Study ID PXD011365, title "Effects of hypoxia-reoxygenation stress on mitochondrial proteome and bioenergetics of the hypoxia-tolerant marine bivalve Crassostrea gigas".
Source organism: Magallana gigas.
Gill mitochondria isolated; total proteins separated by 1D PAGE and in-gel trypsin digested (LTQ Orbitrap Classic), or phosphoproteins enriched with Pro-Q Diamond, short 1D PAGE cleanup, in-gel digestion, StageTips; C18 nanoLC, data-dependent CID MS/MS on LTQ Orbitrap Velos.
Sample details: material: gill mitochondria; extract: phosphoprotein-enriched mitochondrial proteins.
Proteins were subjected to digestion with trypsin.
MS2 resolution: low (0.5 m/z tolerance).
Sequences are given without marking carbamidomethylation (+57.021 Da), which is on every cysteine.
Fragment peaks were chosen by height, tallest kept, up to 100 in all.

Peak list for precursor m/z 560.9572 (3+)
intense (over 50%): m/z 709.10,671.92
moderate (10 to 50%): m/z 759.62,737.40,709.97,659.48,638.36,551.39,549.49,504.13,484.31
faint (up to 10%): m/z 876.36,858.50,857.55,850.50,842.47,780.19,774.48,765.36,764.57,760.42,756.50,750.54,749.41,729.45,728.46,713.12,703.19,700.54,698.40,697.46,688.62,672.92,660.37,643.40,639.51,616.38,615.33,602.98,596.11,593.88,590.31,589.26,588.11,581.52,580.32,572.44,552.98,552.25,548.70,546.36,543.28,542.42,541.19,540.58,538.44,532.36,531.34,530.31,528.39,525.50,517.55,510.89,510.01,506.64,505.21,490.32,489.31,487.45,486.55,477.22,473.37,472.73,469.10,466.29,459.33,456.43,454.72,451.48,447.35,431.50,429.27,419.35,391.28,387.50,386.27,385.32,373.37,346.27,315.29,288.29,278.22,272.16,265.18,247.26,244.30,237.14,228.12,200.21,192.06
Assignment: YTVLETHKEYELR, probability 99%
Monoisotopic mass: 1679.8519 Da; Precursor error: -1.3 ppm; Order not fixed by the main ion series: E5-E9, Y10-E11, L12-R13
Peak annotations:
| m/z | ion |
|---|---|
| 237.14 | a2 |
| 265.18 | b2 |
| 288.29 | y2 |
| 477.22 | b4 |
| 551.39 | b9^2+ |
| 580.32 | y4 |
| 602.98 | y9^2+ |
| 659.48 | y10^2+ |
| 709.10 | y11^2+ |
| 759.62 | y12^2+ |